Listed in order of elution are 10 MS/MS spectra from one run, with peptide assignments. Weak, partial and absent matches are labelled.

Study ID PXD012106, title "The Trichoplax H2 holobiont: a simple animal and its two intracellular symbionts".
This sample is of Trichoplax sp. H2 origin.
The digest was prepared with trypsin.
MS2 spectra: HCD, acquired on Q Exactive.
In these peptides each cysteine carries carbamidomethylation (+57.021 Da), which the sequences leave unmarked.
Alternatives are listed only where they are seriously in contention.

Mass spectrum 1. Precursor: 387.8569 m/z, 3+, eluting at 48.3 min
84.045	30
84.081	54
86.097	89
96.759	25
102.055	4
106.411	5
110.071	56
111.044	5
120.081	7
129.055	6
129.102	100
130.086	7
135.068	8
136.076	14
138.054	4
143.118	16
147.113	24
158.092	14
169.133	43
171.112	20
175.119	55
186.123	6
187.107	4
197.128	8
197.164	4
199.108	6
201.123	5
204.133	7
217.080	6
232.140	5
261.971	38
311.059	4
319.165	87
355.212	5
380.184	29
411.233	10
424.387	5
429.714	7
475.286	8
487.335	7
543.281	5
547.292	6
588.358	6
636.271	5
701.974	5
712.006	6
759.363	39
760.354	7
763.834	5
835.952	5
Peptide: no reliable match

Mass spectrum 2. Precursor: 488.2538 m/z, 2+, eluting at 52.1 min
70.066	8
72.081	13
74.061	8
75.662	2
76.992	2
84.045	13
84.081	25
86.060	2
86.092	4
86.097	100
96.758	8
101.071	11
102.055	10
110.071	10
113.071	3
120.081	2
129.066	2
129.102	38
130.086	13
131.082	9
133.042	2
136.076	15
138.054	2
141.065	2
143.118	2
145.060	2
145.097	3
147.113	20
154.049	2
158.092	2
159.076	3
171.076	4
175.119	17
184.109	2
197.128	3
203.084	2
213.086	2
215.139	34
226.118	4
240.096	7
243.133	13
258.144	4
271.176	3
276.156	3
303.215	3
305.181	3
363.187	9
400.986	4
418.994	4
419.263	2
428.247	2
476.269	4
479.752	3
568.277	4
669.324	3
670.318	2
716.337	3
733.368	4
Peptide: LEQELSEK
Assignment confidence: more likely than not, 80%
Interpreted peaks: 147.113: y1; 276.156: y2; 363.187: y3; 476.269: y4; 733.368: y6; 243.133: b2; 129.102: y1-18; 130.086: y1-17; 258.144: y2-18; 716.337: y6-17; 215.139: a2; 84.045: imm. E-18; 84.081: imm. K-17; 86.097: imm. L/I; 101.071: imm. Q; 102.055: imm. E

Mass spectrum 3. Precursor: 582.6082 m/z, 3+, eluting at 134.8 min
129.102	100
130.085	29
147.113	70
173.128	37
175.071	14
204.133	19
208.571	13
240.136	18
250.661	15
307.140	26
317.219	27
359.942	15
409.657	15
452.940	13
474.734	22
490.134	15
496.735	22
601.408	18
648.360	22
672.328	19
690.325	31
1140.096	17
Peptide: no peptide assigned

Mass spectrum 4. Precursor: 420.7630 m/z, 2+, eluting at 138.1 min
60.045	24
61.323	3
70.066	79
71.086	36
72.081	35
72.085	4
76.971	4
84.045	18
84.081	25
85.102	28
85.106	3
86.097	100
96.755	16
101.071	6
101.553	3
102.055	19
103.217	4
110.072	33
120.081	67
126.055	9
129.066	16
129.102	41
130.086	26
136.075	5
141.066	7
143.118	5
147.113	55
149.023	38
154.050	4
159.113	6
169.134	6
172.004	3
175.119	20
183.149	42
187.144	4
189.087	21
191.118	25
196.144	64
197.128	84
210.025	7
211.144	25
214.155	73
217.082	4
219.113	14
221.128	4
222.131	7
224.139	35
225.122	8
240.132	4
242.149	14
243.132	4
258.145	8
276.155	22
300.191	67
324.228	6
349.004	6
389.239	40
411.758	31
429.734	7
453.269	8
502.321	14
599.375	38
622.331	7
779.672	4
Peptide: QLPILEK
Assignment confidence: highly likely, 85%
Mods: none
Error: -0.2 ppm
Interpreted peaks: 147.113: y1; 276.155: y2; 389.239: y3; 502.321: y4; 599.375: y5; 300.191: y5^2; 242.149: b2; 129.102: y1-18; 130.086: y1-17; 258.145: y2-18; 224.139: b2-18; 225.122: b2-17; 101.071: a1; 214.155: a2; 411.758: precursor-18^2; 183.149: LP-28 internal; 211.144: LP internal; 243.132: LE internal; 324.228: LPI internal; 453.269: PILE internal; 70.066: imm. P; 84.045: imm. E-18; 84.081: imm. K-17; 86.097: imm. L/I; 102.055: imm. E

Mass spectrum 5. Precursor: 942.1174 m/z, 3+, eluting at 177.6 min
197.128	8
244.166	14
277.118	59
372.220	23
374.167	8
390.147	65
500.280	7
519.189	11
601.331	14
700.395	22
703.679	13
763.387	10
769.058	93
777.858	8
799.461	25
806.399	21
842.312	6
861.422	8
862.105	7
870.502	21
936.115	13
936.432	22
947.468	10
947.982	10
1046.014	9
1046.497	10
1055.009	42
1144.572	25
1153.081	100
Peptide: no peptide assigned

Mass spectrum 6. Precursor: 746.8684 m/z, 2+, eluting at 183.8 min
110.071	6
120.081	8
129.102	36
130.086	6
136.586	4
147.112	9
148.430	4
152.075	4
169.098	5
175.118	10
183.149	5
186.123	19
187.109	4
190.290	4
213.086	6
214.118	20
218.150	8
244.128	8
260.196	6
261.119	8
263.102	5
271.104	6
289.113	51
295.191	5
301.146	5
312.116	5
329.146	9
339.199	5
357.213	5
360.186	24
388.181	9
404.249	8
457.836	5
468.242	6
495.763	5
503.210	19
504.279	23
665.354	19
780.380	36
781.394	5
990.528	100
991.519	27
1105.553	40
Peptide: unknown

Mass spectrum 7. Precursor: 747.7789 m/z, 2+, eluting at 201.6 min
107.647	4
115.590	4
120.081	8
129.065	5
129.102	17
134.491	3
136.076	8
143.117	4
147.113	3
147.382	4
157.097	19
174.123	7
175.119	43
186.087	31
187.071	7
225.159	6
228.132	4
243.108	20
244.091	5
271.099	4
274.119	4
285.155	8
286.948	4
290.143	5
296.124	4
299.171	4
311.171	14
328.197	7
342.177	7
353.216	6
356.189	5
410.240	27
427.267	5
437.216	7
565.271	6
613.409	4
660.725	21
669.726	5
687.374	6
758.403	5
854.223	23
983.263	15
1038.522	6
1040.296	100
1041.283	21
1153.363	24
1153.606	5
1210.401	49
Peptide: no peptide assigned

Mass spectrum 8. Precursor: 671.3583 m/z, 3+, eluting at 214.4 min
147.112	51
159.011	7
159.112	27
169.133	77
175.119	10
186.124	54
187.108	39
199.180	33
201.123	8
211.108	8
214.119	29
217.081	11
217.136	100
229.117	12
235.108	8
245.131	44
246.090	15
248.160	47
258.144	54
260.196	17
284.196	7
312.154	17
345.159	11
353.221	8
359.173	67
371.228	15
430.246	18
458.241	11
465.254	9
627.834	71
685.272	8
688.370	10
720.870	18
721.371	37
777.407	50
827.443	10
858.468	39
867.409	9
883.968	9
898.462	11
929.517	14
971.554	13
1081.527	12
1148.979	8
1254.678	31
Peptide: no confident match

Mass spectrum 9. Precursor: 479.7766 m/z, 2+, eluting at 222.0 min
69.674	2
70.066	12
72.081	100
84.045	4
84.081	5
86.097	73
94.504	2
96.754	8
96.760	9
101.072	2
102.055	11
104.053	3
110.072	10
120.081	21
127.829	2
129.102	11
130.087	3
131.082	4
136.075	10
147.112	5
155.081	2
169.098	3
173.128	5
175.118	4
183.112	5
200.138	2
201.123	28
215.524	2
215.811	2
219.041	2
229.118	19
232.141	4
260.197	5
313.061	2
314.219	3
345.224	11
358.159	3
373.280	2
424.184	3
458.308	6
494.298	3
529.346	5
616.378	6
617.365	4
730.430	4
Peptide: DIEDIIIK
Assignment confidence: more likely than not, 65%
Interpreted peaks: 147.112: y1; 260.197: y2; 373.280: y3; 730.430: y6; 229.118: b2; 358.159: b3; 129.102: y1-18; 130.087: y1-17; 201.123: a2; 84.045: imm. E-18; 84.081: imm. K-17; 86.097: imm. L/I; 102.055: imm. E

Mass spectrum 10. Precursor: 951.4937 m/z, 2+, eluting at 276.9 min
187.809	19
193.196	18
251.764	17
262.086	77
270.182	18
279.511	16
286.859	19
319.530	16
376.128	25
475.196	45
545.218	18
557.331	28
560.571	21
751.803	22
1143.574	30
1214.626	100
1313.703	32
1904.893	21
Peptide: TCNVLVALEEQSPEIAK picked at isotope +1
Assignment confidence: highly likely, 90%
Mods: only the fixed ones
Interpreted peaks: 557.331: y5; 1143.574: y10; 1214.626: y11; 1313.703: y12; 262.086: b2; 376.128: b3; 475.196: b4